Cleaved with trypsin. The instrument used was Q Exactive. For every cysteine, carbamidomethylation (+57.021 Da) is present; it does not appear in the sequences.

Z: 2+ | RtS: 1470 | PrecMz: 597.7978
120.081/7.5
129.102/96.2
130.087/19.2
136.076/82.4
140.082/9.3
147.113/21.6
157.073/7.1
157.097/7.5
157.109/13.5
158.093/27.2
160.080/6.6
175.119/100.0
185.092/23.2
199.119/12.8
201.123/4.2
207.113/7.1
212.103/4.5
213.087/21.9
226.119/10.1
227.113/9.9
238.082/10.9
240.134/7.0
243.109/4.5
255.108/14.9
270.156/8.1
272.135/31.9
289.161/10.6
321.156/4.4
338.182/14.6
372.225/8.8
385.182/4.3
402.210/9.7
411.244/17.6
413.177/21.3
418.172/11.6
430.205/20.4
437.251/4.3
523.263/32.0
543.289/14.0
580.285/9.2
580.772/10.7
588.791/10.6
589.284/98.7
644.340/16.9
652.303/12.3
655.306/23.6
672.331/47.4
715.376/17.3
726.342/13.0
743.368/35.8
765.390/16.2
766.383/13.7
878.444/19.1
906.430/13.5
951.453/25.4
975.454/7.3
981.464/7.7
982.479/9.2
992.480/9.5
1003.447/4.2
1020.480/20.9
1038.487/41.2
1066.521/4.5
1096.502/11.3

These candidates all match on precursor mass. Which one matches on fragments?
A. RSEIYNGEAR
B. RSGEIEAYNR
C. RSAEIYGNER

B, RSGEIEAYNR.

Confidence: 0.99
Assigned peaks:
* 136.076 = imm. Y
* 157.109 = y1-H2O
* 158.093 = y1-NH3
* 175.119 = y1
* 227.113 = b2-NH3
* 272.135 = y2-NH3
* 289.161 = y2
* 402.210 = a4
* 413.177 = b4-NH3
* 430.205 = b4
* 523.263 = y4
* 543.289 = b5
* 588.791 = parent-H2O^2
* 589.284 = parent-NH3^2
* 644.340 = a6
* 652.303 = y5
* 655.306 = b6-NH3
* 672.331 = b6
* 715.376 = a7
* 726.342 = b7-NH3
* 743.368 = b7
* 765.390 = y6
* 906.430 = b8
* 951.453 = y8
* 992.480 = a9
* 1003.447 = b9-NH3
* 1020.480 = b9
* 1038.487 = y9